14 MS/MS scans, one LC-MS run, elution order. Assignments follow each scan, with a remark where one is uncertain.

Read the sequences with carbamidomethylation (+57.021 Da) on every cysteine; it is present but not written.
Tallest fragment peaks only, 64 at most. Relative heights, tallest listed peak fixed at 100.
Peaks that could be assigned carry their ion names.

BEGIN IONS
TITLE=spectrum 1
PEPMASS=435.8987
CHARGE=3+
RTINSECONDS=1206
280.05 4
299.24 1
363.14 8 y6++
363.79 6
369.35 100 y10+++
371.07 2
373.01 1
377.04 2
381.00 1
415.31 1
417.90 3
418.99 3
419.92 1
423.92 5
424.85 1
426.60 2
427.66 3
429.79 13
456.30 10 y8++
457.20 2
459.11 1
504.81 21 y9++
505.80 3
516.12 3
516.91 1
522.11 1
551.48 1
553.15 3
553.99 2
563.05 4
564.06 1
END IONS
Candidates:
- EAPPGEKPEPVR	0.98
Theoretical neutral mass: 1304.6725 Da; Precursor mass error: +1.4 ppm; Bonds covered: 4 of 11

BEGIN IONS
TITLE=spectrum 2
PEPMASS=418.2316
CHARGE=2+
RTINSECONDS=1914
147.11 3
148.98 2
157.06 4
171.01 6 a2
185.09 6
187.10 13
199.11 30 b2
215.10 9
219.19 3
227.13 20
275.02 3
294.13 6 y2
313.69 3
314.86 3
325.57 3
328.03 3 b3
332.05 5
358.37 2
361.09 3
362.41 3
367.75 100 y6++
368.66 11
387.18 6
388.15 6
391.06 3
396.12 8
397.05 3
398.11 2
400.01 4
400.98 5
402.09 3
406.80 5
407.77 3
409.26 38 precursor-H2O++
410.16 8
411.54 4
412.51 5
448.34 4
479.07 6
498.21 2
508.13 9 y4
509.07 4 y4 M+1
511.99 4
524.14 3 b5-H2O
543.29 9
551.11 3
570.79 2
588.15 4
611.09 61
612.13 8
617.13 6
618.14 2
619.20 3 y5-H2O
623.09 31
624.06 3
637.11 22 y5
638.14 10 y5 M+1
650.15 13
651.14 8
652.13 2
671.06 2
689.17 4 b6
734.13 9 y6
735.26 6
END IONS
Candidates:
- TPETIFK	0.90
Theoretical neutral mass: 834.4487 Da; Precursor mass error: -0.1 ppm; Bonds covered: 5 of 6

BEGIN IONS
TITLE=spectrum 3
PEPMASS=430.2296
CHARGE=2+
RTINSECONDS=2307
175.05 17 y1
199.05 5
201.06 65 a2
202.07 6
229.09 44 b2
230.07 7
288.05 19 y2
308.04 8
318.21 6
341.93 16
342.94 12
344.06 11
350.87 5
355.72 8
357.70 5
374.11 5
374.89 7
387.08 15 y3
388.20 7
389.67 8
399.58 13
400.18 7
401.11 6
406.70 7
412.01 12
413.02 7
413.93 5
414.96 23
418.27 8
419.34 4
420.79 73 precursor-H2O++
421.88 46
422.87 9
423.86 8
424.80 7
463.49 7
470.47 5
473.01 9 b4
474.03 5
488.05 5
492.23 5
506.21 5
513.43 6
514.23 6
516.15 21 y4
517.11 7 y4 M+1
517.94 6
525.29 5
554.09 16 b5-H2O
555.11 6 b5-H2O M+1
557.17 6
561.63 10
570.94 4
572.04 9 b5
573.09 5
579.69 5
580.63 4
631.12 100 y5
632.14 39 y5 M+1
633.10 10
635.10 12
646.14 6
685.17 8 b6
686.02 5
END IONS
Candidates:
- DLDEVIR	0.60
- another sequence or form	0.40

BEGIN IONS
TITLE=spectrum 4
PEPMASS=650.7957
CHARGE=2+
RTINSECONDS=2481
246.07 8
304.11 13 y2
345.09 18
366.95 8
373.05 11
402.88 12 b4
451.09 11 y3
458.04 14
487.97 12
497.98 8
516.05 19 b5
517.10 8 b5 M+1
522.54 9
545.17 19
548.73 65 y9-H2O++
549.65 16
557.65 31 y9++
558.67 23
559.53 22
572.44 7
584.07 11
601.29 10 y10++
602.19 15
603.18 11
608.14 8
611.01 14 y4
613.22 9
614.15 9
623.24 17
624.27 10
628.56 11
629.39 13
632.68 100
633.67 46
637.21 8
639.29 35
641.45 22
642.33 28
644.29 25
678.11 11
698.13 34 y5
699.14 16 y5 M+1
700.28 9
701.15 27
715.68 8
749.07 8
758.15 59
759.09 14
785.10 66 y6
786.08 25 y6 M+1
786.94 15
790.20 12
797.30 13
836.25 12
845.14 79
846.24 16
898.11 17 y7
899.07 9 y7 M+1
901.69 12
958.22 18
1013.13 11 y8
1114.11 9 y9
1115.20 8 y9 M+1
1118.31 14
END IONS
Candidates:
- VSTDLSSCFER	0.99
Theoretical neutral mass: 1299.5765 Da; Precursor mass error: +0.3 ppm; Bonds covered: 9 of 10

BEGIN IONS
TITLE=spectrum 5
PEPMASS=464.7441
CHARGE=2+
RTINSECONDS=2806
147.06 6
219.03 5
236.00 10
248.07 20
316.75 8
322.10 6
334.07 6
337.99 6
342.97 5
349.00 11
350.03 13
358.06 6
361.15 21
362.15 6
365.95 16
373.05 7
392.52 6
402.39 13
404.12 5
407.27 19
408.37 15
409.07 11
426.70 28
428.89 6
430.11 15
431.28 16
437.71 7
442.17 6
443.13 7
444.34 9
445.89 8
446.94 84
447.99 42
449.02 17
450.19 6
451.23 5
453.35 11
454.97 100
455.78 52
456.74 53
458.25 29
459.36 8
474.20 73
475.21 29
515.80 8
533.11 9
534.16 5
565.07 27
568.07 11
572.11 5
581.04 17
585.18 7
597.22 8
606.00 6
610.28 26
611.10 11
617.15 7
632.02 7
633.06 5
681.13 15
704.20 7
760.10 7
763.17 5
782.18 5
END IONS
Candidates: no peptide assigned

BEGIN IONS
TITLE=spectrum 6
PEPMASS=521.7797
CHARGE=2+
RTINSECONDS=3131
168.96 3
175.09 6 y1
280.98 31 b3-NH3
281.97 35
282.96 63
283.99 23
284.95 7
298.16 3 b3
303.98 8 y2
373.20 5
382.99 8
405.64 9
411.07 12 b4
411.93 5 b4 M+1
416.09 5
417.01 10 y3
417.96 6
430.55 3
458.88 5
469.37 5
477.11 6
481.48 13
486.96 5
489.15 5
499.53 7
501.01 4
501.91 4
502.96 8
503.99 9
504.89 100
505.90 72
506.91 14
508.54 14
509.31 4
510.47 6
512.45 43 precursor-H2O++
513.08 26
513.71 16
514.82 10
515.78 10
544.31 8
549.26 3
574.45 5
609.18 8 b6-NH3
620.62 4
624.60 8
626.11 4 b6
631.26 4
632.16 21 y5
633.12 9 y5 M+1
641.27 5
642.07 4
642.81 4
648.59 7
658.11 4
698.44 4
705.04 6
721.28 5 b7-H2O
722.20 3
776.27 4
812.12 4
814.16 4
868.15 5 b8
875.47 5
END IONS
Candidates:
- [-17.0265]-QSVINTLER	0.45
- another sequence or form	0.55

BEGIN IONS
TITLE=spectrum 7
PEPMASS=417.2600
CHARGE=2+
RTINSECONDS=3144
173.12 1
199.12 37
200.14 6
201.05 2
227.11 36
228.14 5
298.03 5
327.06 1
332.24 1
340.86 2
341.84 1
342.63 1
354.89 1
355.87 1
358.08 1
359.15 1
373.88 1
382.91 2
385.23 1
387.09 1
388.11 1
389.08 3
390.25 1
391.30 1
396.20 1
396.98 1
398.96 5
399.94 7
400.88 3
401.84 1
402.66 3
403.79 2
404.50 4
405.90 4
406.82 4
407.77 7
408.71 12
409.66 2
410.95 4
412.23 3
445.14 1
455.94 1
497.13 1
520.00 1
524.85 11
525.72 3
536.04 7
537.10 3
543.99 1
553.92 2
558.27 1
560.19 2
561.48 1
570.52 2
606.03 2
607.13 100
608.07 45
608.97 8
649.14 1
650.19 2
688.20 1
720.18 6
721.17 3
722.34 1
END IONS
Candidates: unidentified

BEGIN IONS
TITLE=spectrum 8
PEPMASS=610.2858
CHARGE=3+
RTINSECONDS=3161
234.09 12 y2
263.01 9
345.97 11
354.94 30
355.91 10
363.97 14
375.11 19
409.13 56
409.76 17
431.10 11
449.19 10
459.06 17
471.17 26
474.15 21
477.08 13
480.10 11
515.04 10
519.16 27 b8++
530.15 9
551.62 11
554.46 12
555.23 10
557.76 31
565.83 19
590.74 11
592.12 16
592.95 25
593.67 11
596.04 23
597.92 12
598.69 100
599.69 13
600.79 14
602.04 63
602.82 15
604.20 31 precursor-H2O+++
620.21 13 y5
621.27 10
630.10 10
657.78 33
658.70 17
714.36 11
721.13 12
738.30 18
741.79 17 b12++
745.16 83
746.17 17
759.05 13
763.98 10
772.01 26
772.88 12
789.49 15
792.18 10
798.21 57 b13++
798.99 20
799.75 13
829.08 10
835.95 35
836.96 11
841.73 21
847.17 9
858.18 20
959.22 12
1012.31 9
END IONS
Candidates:
- KADWEEYDATCLISK	0.75
- another sequence or form	0.25

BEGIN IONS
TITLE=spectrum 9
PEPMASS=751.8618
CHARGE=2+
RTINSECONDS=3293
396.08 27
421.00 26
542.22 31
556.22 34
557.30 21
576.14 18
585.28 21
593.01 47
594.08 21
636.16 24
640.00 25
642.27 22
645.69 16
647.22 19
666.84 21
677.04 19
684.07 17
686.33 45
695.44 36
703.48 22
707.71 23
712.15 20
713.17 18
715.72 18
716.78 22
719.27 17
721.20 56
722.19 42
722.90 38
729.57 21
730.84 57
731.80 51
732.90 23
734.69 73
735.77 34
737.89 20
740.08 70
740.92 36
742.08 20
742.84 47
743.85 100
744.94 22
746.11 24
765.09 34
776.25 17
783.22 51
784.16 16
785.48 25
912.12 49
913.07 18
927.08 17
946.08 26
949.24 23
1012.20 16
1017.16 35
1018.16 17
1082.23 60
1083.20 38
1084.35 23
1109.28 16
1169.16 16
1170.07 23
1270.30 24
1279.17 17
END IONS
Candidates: none found

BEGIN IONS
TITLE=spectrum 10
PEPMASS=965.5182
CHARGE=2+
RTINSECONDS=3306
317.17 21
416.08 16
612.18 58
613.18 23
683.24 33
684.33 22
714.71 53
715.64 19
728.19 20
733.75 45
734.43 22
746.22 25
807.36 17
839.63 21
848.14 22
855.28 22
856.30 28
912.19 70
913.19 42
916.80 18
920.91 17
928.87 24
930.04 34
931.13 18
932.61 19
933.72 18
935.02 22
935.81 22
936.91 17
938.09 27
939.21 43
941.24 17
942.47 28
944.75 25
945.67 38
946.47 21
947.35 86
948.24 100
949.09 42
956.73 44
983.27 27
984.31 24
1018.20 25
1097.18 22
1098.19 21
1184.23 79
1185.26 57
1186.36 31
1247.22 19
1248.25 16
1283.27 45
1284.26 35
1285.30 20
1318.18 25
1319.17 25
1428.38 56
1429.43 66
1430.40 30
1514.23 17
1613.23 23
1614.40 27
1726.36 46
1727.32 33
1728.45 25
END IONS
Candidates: unidentified

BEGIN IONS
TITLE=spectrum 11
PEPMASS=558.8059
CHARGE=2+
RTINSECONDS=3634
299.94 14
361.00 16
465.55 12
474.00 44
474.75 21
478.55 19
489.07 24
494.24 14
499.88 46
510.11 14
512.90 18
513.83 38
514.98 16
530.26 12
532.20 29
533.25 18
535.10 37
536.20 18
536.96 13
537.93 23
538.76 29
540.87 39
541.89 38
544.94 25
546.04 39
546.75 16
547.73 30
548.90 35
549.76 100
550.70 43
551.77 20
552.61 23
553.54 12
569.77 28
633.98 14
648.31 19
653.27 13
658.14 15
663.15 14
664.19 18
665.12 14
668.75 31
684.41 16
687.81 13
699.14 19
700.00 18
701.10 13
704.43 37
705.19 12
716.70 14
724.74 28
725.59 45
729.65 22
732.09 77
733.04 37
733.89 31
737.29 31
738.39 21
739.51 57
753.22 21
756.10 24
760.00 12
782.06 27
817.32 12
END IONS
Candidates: unidentified

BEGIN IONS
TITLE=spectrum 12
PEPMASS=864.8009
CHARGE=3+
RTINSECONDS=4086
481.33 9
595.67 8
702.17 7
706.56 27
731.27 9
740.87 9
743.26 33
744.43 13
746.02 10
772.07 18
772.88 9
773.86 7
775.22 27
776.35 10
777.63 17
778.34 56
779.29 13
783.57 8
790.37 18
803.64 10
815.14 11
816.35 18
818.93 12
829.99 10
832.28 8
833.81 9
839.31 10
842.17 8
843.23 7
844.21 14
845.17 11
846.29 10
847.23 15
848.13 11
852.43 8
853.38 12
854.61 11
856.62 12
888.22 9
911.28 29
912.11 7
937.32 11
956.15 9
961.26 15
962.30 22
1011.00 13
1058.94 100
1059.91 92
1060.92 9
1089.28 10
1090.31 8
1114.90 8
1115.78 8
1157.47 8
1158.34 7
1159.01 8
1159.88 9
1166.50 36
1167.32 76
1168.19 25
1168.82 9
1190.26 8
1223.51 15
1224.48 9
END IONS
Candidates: unassigned

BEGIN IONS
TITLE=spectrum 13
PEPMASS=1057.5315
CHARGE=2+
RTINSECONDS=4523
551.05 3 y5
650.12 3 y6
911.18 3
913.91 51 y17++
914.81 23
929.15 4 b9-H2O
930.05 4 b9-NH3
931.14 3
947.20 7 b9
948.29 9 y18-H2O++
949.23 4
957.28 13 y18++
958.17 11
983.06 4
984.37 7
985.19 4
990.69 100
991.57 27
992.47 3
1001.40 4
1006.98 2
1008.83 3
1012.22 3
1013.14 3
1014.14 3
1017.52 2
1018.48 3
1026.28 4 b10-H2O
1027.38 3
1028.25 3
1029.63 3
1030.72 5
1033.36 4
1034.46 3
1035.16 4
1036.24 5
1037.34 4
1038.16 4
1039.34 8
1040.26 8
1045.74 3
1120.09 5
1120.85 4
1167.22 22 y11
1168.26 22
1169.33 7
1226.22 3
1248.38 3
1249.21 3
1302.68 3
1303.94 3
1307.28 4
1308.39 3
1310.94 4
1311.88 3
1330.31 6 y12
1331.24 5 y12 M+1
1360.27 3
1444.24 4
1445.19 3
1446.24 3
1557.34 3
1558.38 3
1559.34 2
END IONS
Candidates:
- LSSPGDLNYPSFSVVFEAGK	0.65
- another sequence or form	0.35

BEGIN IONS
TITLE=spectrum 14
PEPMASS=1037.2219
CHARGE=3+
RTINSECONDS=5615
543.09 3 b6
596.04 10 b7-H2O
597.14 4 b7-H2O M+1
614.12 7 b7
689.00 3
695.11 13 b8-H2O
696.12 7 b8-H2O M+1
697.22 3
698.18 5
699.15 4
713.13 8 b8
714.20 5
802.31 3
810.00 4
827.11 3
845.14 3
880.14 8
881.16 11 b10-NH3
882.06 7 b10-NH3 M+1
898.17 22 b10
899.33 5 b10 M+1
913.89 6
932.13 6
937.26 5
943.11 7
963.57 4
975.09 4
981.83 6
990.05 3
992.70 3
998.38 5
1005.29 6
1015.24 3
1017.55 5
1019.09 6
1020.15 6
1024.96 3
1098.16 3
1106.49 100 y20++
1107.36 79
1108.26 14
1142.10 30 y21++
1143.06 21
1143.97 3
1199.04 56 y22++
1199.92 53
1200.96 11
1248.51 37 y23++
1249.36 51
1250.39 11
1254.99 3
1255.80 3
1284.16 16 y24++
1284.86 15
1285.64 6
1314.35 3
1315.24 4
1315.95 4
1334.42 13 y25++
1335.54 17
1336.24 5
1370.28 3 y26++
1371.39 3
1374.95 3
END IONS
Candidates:
- GELAATAVNAPMVPAEVLSELKPFVELGEK	0.90
Theoretical neutral mass: 3108.6417 Da; Precursor mass error: +0.7 ppm; Bonds covered: 7 of 29

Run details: Digestion: trypsin. Fragmentation = CID. Fragment m/z values are accurate only to about 0.5.